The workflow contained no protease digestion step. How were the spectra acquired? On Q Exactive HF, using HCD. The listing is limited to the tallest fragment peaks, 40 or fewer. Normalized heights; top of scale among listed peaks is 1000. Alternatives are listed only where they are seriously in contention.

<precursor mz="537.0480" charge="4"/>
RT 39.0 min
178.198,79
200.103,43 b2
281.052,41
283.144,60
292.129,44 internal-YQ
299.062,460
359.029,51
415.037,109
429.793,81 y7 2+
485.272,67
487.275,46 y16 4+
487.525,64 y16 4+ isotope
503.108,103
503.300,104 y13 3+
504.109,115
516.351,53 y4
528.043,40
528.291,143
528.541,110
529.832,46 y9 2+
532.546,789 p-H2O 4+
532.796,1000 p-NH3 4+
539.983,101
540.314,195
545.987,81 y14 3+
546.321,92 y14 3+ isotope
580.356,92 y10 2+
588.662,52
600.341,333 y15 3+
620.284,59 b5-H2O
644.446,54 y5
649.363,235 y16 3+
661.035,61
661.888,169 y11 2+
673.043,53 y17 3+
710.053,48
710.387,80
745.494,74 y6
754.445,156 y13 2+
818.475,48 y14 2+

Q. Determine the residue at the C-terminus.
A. Glutamine [Q].

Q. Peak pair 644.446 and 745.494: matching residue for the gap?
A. The match is threonine (T): gap 101.048, residue mass 101.048.

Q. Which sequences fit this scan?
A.
1) QAFYQGKYTAEITKKLKQ - near certain